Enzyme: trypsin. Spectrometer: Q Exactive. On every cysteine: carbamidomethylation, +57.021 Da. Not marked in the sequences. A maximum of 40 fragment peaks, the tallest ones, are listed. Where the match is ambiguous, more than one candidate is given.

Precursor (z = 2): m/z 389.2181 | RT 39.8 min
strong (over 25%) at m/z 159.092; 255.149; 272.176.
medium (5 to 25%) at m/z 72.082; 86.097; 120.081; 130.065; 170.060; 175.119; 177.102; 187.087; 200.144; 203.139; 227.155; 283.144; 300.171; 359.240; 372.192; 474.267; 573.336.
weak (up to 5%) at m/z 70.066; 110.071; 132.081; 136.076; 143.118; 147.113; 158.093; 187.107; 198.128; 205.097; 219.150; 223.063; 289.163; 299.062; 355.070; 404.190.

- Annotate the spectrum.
  imm V (72.082); imm L/I (86.097); imm F (120.081); y1-NH3 (158.093); y1 (175.119); a2 (177.102); b2-H2O (187.087); b2 (205.097); y3 (359.240); y4 (474.267); y5 (573.336)

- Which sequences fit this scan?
  GFVDALR
How sure: 98%

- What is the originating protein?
  Leucine-binding protein domain-containing protein (FRAAL3467, Q0RK48), residues 345 to 351.

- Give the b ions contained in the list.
  b2.